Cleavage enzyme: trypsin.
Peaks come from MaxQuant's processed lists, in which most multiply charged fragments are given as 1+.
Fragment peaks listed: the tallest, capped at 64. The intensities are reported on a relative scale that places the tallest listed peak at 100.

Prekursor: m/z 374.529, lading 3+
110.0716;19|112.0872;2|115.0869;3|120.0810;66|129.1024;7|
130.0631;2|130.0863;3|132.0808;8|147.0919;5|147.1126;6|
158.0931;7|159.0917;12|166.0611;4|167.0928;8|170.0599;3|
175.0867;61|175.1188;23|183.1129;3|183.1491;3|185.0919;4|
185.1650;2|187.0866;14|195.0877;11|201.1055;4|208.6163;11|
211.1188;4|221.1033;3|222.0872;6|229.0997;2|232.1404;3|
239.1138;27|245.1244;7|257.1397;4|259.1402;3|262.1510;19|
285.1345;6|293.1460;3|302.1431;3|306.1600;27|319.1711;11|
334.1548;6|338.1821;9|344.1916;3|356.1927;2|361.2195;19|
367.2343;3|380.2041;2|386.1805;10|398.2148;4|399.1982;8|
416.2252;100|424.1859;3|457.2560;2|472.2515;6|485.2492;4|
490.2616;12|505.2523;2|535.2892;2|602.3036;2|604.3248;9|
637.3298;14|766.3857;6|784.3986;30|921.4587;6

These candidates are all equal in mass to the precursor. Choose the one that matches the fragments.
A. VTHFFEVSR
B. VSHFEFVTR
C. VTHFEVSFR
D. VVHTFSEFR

Answer: A
Compare the matched b and y ions: 10 for A, 1 for B, 7 for C and 1 for D.

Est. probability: 0.99
Fragment ions: 110.07 imm H | 112.09 imm R-NH3 | 120.08 imm F | 158.09 y1-NH3 | 175.12 y1 | 183.11 b2-H2O | 245.12 y2-NH3 | 262.15 y2 | 319.17 y5(2+) | 338.18 b3 | 344.19 y3-NH3 | 361.22 y3 | 386.18 internal THF | 424.19 internal FFE | 457.26 a4 | 472.25 y4-H2O | 485.25 b4 | 490.26 y4 | 637.33 y5 | 766.39 y6-H2O | 784.40 y6 | 921.46 y7